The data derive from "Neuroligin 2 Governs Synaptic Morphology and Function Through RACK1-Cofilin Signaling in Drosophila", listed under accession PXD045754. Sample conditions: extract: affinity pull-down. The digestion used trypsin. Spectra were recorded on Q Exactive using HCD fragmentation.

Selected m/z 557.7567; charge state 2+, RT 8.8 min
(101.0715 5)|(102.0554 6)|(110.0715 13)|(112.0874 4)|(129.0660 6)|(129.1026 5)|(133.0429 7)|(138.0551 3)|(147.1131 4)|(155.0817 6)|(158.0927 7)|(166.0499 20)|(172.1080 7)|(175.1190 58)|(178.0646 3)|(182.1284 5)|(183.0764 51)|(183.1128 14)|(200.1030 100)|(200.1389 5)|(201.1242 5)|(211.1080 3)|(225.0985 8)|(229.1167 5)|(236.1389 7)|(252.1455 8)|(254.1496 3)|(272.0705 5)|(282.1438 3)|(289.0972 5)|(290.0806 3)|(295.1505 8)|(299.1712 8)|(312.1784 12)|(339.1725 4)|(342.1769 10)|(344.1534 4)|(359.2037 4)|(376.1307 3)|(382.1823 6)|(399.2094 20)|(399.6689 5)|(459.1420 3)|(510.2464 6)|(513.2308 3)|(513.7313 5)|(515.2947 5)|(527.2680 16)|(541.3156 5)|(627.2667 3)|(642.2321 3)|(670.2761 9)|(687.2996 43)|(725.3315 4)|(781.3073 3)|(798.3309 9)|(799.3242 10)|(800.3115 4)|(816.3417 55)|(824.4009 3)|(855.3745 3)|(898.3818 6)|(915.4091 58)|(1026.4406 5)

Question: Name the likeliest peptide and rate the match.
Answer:
1. AQVEC[+57.0215]QSHR [secure, 99%]

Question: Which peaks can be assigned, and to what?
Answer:
200.1030  b2
915.4091  y7
175.1190  y1
816.3417  y6
183.0764  b2-NH3
687.2996  y5
399.2094  y3
527.2680  y4
110.0715  H immonium
312.1784  y2
670.2761  y5-NH3
798.3309  y6-H2O
299.1712  b3
295.1505  y2-NH3
225.0985  SH internal
133.0429  C(cam) immonium
158.0927  y1-NH3
172.1080  a2
510.2464  y4-NH3
382.1823  y3-NH3
898.3818  y7-NH3
102.0554  E immonium
399.6689  y6-H2O(2+)
1026.4406  y8-NH3
289.0972  C[+57.0215]Q internal
272.0705  EC[+57.0215]-H2O internal
201.1242  VE-CO internal
101.0715  Q immonium
229.1167  VE internal
344.1534  y5(2+)
112.0874  R-NH3 immonium
211.1080  VE-H2O internal
513.2308  y8-H2O(2+)
290.0806  EC[+57.0215] internal
282.1438  b3-NH3
376.1307  C[+57.0215]QS internal

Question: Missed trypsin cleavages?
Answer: It has none.

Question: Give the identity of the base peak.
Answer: m/z 200.1030 corresponds to b2, i.e. the first 2 residues (AQ), charge 1+.

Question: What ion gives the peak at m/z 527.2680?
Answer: m/z 527.2680 = y4; the last 4 residues (QSHR), charge 1+.